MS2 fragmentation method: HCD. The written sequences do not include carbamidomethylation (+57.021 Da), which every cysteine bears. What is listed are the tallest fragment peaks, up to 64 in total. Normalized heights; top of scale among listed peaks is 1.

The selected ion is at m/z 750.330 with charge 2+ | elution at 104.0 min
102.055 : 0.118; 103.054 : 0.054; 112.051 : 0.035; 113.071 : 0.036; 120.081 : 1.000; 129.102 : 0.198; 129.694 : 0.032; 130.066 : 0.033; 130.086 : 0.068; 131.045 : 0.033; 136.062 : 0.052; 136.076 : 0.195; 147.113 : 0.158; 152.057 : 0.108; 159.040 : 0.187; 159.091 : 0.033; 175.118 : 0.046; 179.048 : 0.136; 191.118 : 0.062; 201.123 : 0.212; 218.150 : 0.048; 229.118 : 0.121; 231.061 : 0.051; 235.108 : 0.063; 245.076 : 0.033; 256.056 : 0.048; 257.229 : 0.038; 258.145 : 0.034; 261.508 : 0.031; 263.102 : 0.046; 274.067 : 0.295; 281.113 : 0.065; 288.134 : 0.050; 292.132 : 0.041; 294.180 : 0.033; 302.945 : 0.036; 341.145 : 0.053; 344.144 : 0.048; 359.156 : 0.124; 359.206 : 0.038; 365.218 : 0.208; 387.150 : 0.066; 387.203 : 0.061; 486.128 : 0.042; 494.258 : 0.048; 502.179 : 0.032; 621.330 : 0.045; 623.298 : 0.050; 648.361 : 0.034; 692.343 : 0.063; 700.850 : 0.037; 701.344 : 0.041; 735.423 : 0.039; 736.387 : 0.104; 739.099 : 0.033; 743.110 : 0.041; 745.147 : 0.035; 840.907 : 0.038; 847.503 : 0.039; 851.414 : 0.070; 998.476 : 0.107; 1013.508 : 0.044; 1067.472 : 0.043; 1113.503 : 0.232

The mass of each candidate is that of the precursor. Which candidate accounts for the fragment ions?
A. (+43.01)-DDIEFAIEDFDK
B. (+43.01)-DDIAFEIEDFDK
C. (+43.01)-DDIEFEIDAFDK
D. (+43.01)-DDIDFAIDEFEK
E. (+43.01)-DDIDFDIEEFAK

Answer: E

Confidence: 99%
Fragment annotation:
y1: 147.113
y2: 218.150
y3: 365.218
y4: 494.258
y5: 623.298
y6: 736.387
y7: 851.414
y8: 998.476
y9: 1113.503
b1: 159.040
b2: 274.067
b3: 387.150
b4: 502.179
y1-H2O: 129.102
y1-NH3: 130.086
y2-NH3: 201.123
b2-H2O: 256.056
a1: 131.045
a3: 359.156
DI internal: 229.118
DF-CO internal: 235.108
DF internal: 263.102
DID internal: 344.144
immonium E: 102.055
immonium F: 120.081